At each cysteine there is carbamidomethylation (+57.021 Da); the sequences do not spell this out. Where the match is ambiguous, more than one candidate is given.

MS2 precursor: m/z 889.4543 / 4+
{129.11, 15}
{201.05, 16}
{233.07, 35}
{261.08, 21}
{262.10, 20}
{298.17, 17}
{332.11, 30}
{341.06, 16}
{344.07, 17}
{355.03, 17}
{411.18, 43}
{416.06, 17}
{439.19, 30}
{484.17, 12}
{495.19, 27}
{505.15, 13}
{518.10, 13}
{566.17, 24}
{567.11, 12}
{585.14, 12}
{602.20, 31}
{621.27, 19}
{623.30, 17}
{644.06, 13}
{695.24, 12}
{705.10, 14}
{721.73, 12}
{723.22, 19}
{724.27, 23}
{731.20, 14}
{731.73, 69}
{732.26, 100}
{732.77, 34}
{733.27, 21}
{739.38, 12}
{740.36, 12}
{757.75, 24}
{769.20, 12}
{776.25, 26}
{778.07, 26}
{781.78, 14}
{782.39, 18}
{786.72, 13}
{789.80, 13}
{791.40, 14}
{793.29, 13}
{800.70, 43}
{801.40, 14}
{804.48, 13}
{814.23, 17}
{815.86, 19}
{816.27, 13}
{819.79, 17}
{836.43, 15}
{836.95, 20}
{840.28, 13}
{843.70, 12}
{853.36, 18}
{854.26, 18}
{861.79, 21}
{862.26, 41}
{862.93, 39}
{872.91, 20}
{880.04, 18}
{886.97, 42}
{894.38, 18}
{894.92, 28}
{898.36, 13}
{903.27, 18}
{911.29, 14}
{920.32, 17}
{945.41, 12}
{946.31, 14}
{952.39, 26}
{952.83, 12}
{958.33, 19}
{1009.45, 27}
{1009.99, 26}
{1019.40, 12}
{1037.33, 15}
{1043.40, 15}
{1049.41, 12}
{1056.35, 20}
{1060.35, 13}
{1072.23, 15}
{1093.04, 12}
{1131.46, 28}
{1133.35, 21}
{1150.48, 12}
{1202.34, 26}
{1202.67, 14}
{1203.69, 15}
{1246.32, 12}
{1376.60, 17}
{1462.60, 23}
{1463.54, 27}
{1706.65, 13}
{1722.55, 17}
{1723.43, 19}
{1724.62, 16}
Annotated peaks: y2-NH3 201.05 | y3 332.11 | b5 344.07 | b6-H2O 439.19 | y4 495.19 | y5 or y10++ 566.17 | y11++ 602.20 | y13++ 732.26 | b9-H2O 782.39 | b10-H2O 853.36 | y15++ 861.79 | y8 945.41 | y9-NH3 1043.40 | y9 1060.35 | y10 1131.46 | y11 1202.34 | b24-H2O++ 1203.69 | y13 1462.60
Best candidate: AGAGSLTELAVTHTPSILIPYPYAADNHQAYNAK
Est. probability: 0.90
Chemical formula: C160H244N42O50
Calculated monoisotopic mass: 3553.7841 Da
Error: +1.1 ppm
Matched intensity: 23%
Bond coverage: 9 of 33
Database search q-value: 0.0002
Taxon: Trichodesmium erythraeum
Neutral mass: 3553.788 Da

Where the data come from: This one is from Trichodesmium erythraeum IMS101. Conditions of this sample: strain: IMS101. For digestion, trypsin was used. Mass spectrometer: Orbitrap Fusion. Fragments were measured at unit resolution, so match them within 0.5 m/z.